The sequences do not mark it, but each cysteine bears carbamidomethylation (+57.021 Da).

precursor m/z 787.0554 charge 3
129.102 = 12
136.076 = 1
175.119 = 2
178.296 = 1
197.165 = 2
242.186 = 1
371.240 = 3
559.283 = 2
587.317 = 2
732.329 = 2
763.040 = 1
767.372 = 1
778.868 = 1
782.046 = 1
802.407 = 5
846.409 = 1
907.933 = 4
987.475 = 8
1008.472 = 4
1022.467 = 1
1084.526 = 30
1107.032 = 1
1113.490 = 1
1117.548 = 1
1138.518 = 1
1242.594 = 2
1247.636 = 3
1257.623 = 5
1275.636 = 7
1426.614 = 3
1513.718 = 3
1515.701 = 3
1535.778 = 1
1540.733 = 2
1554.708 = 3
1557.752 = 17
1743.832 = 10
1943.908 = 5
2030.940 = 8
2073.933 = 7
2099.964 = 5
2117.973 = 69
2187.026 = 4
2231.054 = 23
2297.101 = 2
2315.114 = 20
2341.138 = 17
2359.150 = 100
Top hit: no peptide assigned
Precursor neutral mass: 2358.144 Da

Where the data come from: In terms of species, the sample is from Homo sapiens. Conditions of this sample: strain: Jurkat T cells with Raji B cells; material: cell lysate; extract: Strep-Tactin affinity purification of PD-1 complexes. The digesting enzyme was trypsin. Measured on Orbitrap Fusion Lumos. Fragment peaks have been charge-reduced to 1+ wherever their charge could be determined.